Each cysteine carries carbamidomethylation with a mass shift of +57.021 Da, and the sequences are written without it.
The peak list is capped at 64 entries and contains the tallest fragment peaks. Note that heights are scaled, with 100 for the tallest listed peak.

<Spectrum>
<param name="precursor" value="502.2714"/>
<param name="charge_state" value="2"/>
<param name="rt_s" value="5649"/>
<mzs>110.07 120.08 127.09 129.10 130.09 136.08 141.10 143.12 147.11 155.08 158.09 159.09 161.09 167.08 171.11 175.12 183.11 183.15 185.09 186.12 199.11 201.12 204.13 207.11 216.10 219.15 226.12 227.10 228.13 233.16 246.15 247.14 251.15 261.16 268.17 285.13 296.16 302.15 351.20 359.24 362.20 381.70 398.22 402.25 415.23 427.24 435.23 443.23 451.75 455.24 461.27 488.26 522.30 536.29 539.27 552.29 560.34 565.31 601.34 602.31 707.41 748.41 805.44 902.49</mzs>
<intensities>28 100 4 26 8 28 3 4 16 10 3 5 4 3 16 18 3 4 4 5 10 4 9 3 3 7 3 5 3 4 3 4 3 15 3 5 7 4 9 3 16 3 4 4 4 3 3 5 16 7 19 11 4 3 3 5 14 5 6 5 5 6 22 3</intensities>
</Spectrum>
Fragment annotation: 147.11 y1, 204.13 y2, 351.20 y3, 488.26 y4, 601.34 y5, 748.41 y6, 805.44 y7, 902.49 y8, 451.75 y8^2, 199.11 b2, 129.10 y1-18, 130.09 y1-17, 186.12 y2-18, 443.23 y8-17^2, 171.11 a2, 228.13 a3, 127.09 internal-PG-28, 155.08 internal-PG, 251.15 internal-LH, 285.13 internal-HF, 302.15 internal-PGF, 398.22 internal-FLH, 415.23 internal-PGFL, 455.24 internal-GFLH, 552.29 internal-PGFLH, 110.07 H immonium, 120.08 F immonium
Sequence: TPGFLHFGK
Assignment confidence: 99%
Error: -0.5 ppm
Cleavages seen: 8 of 8
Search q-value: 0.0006
Neutral mass: 1002.528 Da
Residues whose order the peaks leave open: none

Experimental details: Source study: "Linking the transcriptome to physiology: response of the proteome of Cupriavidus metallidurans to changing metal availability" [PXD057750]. Organism(s): Cupriavidus metallidurans CH34. Experimental condition: medium: Tris-buffered mineral salt medium with sodium gluconate. Proteolytic enzyme: trypsin. The mass spectrometer used was Orbitrap Exploris 480, with HCD as the fragmentation method.